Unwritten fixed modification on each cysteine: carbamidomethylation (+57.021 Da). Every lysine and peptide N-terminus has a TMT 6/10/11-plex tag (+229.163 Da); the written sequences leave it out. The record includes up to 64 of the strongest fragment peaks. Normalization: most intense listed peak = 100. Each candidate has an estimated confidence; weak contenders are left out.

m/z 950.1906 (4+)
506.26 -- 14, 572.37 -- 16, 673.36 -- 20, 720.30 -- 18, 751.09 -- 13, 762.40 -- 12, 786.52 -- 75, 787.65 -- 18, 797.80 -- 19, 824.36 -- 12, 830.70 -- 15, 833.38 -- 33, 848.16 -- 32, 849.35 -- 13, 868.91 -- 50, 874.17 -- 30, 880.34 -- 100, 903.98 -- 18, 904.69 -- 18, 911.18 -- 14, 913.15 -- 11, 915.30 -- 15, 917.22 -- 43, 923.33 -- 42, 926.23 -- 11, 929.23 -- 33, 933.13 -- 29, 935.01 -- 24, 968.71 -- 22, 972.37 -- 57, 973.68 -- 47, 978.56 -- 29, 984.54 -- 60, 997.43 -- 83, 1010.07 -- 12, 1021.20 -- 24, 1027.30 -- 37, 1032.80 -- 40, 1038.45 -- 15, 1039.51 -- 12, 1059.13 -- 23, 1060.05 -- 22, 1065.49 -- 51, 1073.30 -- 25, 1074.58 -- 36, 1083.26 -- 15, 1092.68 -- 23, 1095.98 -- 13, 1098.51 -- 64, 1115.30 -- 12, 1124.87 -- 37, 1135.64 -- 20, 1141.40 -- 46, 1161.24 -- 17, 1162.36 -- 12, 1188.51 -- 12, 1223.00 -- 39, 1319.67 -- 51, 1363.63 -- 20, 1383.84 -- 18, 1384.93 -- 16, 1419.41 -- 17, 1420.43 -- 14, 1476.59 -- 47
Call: DNLTLWTSDM(ox)QGDGEEQNKEALQDVEDEN
Match confidence: fairly high
Not ruled out: DNLTLW(ox)TSDMQGDGEEQNKEALQDVEDEN (very low)
PTMs: oxidation on M10; Theoretical neutral mass: 3796.7263 Da; Backbone bonds with an ion: 16 of 28; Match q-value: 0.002; Protein match: 14-3-3 protein epsilon (YWHAE, P62258)
Ion assignments for the first candidate:
506.26 → y(4)
572.37 → b(3)
673.36 → b(4)
720.30 → y(6)
786.52 → b(5)
787.65 → b(5) M+1
848.16 → y(7)
849.35 → y(7) M+1
972.37 → b(6)
1010.07 → y(15)²⁺
1038.45 → y(16)²⁺
1074.58 → b(17)-H2O²⁺
1095.98 → y(17)²⁺
1124.87 → y(18)²⁺
1161.24 → y(10)
1162.36 → y(10) M+1
1188.51 → y(19)²⁺
1319.67 → y(21)²⁺
1383.84 → b(20)²⁺
1419.41 → b(21)²⁺

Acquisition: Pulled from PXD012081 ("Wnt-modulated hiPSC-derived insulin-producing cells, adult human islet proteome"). This sample is of Homo sapiens origin. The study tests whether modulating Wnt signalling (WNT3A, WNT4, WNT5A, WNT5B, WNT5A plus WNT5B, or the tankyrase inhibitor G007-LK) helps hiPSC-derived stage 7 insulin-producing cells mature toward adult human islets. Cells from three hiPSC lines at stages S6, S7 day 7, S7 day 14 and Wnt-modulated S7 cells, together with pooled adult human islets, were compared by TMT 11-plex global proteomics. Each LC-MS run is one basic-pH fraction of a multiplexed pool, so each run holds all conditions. Sample conditions: run type: fraction series; material: hiPSC-derived pancreatic endocrine cells and adult pancreatic islets (mixed in TMT pool); extract: basic pH reversed-phase peptide fraction. Proteolytic enzyme: trypsin. MS/MS on Orbitrap Fusion, fragmentation by CID. Fragment masses are of low resolution, good to about 0.5 m/z.